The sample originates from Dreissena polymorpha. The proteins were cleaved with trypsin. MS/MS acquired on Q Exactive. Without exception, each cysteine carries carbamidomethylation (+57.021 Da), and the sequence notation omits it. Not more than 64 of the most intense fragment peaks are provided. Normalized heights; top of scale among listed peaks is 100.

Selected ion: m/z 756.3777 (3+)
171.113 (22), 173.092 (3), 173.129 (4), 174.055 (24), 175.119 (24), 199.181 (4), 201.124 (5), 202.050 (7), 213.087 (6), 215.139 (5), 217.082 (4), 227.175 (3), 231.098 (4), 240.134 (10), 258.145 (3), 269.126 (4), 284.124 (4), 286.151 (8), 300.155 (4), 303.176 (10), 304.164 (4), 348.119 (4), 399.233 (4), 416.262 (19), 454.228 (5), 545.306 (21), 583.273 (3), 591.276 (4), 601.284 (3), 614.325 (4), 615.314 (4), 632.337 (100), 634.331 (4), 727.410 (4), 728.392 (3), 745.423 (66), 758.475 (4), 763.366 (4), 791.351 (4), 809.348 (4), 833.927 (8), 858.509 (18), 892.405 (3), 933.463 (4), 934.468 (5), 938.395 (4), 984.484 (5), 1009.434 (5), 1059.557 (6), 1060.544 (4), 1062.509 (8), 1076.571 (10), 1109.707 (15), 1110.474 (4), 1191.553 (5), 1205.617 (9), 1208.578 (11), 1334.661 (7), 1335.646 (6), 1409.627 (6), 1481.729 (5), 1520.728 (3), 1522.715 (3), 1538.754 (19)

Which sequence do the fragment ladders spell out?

Neutral mass 2266.111 Da (precursor m/z 756.3777, 3+).

The y ladder begins at 19.018 (water plus a proton) and is read from the C-terminus:
y1 175.119: +156.101 = R
y2 303.176: +128.057 = Q
y3 416.262: +113.086 = L/I
y4 545.306: +129.044 = E
y5 632.337: +87.031 = S
y6 745.423: +113.086 = L/I
y7 858.509: +113.086 = L/I
y? 1076.571: +218.062 = a gap that fits A + M(+15.99), or M + S (order open)
y? 1205.617: +129.046 = E
y? 1334.661: +129.044 = E
y? 1481.729: +147.068 = F
y? 1538.754: +57.025 = G
Whole peptide (MH+) minus the last y ion: 728.36 = a gap that this step does not resolve

Series: b; read from: N-terminus; start: a proton (1.007):
b2 171.113: +170.106 = a gap that fits A + V, or G + L/I (order open)
b3 300.155: +129.042 = E
b? 601.284: +301.129 = a gap that this step does not resolve
b? 933.463: +332.179 = a gap that this step does not resolve
b? 1062.509: +129.046 = E
b? 1191.553: +129.044 = E
b? 1409.627: +218.074 = a gap that fits A + M(+15.99), or M + S (order open)
b? 1522.715: +113.088 = L/I

Between the cleavages of b 601.284 and y 1538.754, by the precursor mass: 128.09 = K

Reading, N- to C-terminus: {170.106}E{301.129}KGFEE{218.074}LLSELQR (unresolved stretches are given as masses). L = Leu or Ile.

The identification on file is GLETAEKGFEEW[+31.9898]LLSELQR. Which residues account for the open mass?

170.106 Da is GL, whose residues add up to 170.106.
301.129 Da is TAE, whose residues add up to 301.127.
218.074 Da is W[+31.9898], whose residues add up to 218.069.
Its calculated mass is 2266.112 Da, and the precursor gives 2266.111.

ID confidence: good
Peak assignments:
  171.113 b2
  173.092 int(TA)
  173.129 int(LS-CO)
  175.119 y1
  199.181 int(LL-CO)
  201.124 int(LS)
  213.087 int(ET-H2O)
  217.082 int(SE)
  227.175 int(LL)
  231.098 int(ET)
  240.134 int(EK-H2O)
  258.145 int(EK)
  286.151 y2-NH3
  300.155 b3
  303.176 y2
  348.119 int(EW[+31.9898])
  399.233 y3-NH3
  416.262 y3
  454.228 b5-H2O
  545.306 y4
  583.273 b6-H2O
  601.284 b6
  614.325 y5-H2O
  615.314 y5-NH3
  632.337 y5
  727.410 y6-H2O
  728.392 y6-NH3
  745.423 y6
  833.927 y13++
  858.509 y7
  933.463 b9
  934.468 b9 M+1
  984.484 y16++
  1059.557 y8-NH3
  1062.509 b10
  1076.571 y8
  1191.553 b11
  1205.617 y9
  1334.661 y10
  1409.627 b12
  1481.729 y11
  1520.728 y12-H2O
  1522.715 b13
  1538.754 y12